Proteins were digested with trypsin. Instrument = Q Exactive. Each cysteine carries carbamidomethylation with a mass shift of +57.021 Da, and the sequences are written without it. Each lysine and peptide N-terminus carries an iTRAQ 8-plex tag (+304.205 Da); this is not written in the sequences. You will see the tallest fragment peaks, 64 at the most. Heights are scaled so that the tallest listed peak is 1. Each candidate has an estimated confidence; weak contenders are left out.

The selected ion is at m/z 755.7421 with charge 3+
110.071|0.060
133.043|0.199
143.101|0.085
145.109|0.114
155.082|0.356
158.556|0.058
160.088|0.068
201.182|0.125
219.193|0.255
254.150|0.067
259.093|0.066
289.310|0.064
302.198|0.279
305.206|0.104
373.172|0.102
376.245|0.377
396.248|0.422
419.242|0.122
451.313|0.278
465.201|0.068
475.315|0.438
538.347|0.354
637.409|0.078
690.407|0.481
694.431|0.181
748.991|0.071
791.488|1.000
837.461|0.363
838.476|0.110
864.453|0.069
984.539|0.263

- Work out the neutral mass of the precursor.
  2264.204 Da, from (m/z − 1.00728) × 3.

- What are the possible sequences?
  AVSQFFSGSCVPGVSK - 0.99

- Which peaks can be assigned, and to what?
  133.043,immonium C(cam)
155.082,PG internal
254.150,VPG internal
376.245,b1
396.248,y5++
451.313,y1
475.315,b2
538.347,y2
637.409,y3
690.407,b4
694.431,y4
791.488,y5
837.461,b5
984.539,b6